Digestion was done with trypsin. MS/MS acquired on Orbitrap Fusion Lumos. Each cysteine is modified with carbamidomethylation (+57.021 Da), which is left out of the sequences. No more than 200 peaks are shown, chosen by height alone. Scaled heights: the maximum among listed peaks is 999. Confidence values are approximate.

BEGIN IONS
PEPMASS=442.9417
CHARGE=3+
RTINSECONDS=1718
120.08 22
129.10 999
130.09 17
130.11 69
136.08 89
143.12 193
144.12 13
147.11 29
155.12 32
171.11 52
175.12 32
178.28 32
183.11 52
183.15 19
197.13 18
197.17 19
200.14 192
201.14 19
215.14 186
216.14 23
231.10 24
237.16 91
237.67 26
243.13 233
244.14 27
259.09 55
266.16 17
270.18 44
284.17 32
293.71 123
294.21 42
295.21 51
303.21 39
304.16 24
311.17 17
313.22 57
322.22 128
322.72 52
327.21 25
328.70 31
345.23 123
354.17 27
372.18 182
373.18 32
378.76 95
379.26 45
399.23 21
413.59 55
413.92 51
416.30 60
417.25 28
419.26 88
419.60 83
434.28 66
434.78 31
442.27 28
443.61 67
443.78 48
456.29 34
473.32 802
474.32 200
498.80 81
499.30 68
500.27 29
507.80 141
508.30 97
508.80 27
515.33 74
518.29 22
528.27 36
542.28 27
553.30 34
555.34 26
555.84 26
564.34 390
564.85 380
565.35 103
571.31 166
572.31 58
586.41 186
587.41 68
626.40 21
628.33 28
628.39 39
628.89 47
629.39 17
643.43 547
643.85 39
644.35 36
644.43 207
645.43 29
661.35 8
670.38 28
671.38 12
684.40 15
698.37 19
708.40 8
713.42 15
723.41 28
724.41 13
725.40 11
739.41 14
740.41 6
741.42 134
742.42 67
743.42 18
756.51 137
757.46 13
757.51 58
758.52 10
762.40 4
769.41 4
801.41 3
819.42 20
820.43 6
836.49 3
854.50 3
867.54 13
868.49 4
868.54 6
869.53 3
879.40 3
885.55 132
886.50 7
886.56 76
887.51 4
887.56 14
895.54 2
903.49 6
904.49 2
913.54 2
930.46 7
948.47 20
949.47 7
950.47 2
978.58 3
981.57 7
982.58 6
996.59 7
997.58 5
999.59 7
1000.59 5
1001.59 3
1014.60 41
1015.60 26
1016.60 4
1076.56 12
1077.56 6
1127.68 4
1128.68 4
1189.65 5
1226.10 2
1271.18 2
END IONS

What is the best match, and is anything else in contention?
  AKLEELGLGLRK, 99%

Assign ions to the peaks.
147.11 (y1) | 303.21 (y2) | 416.30 (y3) | 473.32 (y4) | 237.16 (y4²⁺) | 586.41 (y5) | 293.71 (y5²⁺) | 643.43 (y6) | 322.22 (y6²⁺) | 756.51 (y7) | 378.76 (y7²⁺) | 885.55 (y8) | 1014.60 (y9) | 507.80 (y9²⁺) | 1127.68 (y10) | 564.34 (y10²⁺) | 628.39 (y11²⁺) | 419.26 (y11³⁺) | 200.14 (b2) | 313.22 (b3) | 571.31 (b5) | 684.40 (b6) | 741.42 (b7) | 854.50 (b8) | 129.10 (y1-H2O) | 130.09 (y1-NH3) | 456.29 (y4-NH3) | 626.40 (y6-NH3) | 867.54 (y8-H2O) | 434.28 (y8-H2O²⁺) | 996.59 (y9-H2O) | 498.80 (y9-H2O²⁺) | 555.34 (y10-H2O²⁺) | 183.11 (b2-NH3) | 295.21 (b3-H2O) | 553.30 (b5-H2O) | 723.41 (b7-H2O) | 836.49 (b8-H2O) | 713.42 (a7) | 143.12 (LG-CO internal) | 171.11 (LG internal) | 215.14 (LE-CO internal) | 231.10 (EE-CO internal) | 243.13 (LE internal) | 259.09 (EE internal) | 327.21 (GLR internal) | 354.17 (LEE-H2O internal) | 372.18 (LEE internal) | 500.27 (KLEE internal) | 130.11 (y1-H2O+i) | 144.12 (LG-CO internal+i) | 201.14 (b2+i) | 216.14 (LE-CO internal+i) | 237.67 (y4²⁺+i) | 244.14 (LE internal+i) | 294.21 (y5²⁺+i) | 322.72 (y6²⁺+i) | 373.18 (LEE internal+i) | 379.26 (y7²⁺+i) | 419.60 (y11³⁺+i) | 434.78 (y8-H2O²⁺+i) | 474.32 (y4+i) | 499.30 (y9-H2O²⁺+i) | 508.30 (y9²⁺+i) | 508.80 (y9²⁺+2i) | 555.84 (y10-H2O²⁺+i) | 564.85 (y10²⁺+i) | 565.35 (y10²⁺+2i) | 572.31 (b5+i) | 587.41 (y5+i) | 628.89 (y11²⁺+i) | 629.39 (y11²⁺+2i) | 644.43 (y6+i) | 645.43 (y6+2i) | 724.41 (b7-H2O+i) | 742.42 (b7+i) | 743.42 (b7+2i) | 757.51 (y7+i) | 758.52 (y7+2i) | 868.54 (y8-H2O+i) | 886.56 (y8+i) | 887.56 (y8+2i) | 997.58 (y9-H2O+i) | 1015.60 (y9+i) | 1016.60 (y9+2i) | 1128.68 (y10+i)